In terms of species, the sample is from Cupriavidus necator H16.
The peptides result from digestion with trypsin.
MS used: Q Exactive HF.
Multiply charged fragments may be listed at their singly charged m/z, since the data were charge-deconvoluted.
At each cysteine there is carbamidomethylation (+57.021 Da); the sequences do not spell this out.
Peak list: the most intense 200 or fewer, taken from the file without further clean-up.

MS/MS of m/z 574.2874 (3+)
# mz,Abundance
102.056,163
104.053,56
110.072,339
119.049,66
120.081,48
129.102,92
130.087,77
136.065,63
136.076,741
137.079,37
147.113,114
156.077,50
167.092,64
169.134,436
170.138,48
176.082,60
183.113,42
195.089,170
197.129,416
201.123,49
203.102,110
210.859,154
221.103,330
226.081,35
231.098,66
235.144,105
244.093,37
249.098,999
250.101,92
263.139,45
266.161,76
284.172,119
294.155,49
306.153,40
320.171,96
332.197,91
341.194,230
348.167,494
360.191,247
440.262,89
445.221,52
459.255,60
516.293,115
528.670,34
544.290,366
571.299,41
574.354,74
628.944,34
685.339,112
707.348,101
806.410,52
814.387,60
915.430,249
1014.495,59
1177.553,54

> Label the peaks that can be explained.
102.056 (imm E), 104.053 (imm M), 110.072 (imm H), 129.102 (y1-H2O), 130.087 (y1-NH3), 136.076 (imm Y), 137.079 (imm Y isotope), 147.113 (y1), 167.092 (int GH-CO), 169.134 (int VP-CO), 170.138 (int VP-CO isotope), 183.113 (int VT-H2O), 195.089 (int GH), 197.129 (int VP), 201.123 (int VT), 203.102 (int TE-CO), 221.103 (a2), 226.081 (int EN-H2O), 231.098 (int TE), 235.144 (int VY-CO), 244.093 (int EN), 249.098 (b2), 250.101 (b2 isotope), 263.139 (int VY), 266.161 (y2-H2O), 284.172 (y2), 294.155 (int VGH), 320.171 (a3), 341.194 (y3), 348.167 (b3), 360.191 (int PVY), 440.262 (y4), 445.221 (b4), 516.293 (a5), 544.290 (b5), 571.299 (y5), 685.339 (y6), 707.348 (b6), 806.410 (b7), 814.387 (y7), 915.430 (y8), 1014.495 (y9), 1177.553 (y10)

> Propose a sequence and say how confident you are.
[-17.0265]-QHVPVYVTENMVGHK
Probability: 99%
Other candidates: -

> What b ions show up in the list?
b2, b3, b4, b5, b6 and b7.